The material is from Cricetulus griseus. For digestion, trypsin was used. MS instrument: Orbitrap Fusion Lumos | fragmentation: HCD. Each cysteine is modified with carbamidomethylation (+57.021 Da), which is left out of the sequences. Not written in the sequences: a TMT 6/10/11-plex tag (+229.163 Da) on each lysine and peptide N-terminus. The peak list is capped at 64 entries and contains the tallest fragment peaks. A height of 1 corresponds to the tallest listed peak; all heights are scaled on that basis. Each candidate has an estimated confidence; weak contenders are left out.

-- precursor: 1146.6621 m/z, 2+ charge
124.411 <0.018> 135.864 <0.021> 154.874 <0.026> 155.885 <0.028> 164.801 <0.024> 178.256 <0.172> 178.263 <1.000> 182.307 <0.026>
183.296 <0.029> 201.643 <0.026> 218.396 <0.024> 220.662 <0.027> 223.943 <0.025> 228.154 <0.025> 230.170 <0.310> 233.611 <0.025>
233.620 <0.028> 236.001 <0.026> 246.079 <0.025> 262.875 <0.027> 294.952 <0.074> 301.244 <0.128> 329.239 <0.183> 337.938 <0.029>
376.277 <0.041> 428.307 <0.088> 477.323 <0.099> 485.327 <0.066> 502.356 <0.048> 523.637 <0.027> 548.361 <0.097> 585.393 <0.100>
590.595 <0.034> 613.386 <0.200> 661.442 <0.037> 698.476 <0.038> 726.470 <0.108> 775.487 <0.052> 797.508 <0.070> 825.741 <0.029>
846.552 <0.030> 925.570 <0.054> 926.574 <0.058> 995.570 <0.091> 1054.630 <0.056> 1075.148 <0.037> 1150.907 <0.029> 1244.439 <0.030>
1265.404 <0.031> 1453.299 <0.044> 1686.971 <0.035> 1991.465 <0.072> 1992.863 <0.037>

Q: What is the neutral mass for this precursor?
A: 2291.310 Da, where the mass equals 2 times (m/z − 1.00728).

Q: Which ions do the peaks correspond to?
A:
m/z 376.277: y1
m/z 477.323: y2
m/z 548.361: y3
m/z 661.442: y4
m/z 775.487: y5
m/z 995.570: y7
m/z 329.239: b1
m/z 428.307: b2
m/z 485.327: b3
m/z 613.386: b4
m/z 726.470: b5
m/z 797.508: b6
m/z 925.570: b7
m/z 301.244: a1
m/z 585.393: a4
m/z 698.476: a5
m/z 230.170: intact tag
m/z 926.574: b7 isotope

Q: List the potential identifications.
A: VVGQLAQQMIGYNLATK, 0.99